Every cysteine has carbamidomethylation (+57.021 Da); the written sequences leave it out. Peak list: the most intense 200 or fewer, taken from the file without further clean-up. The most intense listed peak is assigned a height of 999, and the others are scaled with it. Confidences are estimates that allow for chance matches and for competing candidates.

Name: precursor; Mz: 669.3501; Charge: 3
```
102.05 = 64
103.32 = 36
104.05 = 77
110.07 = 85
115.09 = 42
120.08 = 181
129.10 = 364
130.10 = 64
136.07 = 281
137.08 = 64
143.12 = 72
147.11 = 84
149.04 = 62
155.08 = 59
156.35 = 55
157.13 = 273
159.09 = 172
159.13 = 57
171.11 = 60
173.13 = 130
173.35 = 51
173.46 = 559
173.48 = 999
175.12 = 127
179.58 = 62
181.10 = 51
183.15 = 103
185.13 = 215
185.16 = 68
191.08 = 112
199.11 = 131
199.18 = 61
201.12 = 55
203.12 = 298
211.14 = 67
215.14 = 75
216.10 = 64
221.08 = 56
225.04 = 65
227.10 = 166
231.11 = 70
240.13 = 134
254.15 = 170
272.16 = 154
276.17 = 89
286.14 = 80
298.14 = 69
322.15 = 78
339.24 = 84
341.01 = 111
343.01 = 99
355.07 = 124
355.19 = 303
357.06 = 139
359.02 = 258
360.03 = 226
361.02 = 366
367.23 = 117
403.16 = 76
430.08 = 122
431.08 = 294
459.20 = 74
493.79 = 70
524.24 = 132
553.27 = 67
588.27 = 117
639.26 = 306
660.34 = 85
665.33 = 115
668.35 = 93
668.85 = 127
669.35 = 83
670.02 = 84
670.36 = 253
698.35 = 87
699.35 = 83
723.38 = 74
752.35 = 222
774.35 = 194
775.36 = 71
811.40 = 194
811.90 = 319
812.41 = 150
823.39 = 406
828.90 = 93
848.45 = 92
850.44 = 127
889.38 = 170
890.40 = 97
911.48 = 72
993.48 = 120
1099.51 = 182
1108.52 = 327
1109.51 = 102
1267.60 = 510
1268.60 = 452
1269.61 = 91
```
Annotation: 175.12 y1+, 588.27 y4+, 774.35 y5+, 889.38 y6+, 1099.51 y8+, 1267.60 y10+, 698.35 y11++, 811.40 y13++, 185.13 b2+, 272.16 b3+, 254.15 b3-H2O+, 367.23 b4-H2O+, 493.79 b10-H2O++, 157.13 a2+, 669.35 precursor+++, 355.19 int PEK, 102.05 imm. E, 136.07 imm. Y, 159.09 imm. W, 137.08 imm. Y isotope, 775.36 y5+ isotope, 811.90 y13++ isotope, 812.41 y13++ 2nd isotope, 1268.60 y10+ isotope, 1269.61 y10+ 2nd isotope
Candidates, best first:
1. LASLPEKPAPIDWSYYR [99%]
Modified residues: none; Calculated mass: 2005.0309 Da; Share of listed intensity explained: 32%; Backbone bonds with an ion: 10 of 16; Protein's organism: Labeo rohita; Observed mass: 2005.028 Da

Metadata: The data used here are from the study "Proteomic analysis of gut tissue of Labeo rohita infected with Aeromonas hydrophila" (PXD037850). Sample organism: Labeo rohita. Recorded for this sample: material: intestine tissue; treatment: vehicle (PBS injection); time: 48 hours post infection. The proteins were cleaved with trypsin. Precursors were fragmented using HCD; instrument: Orbitrap Fusion.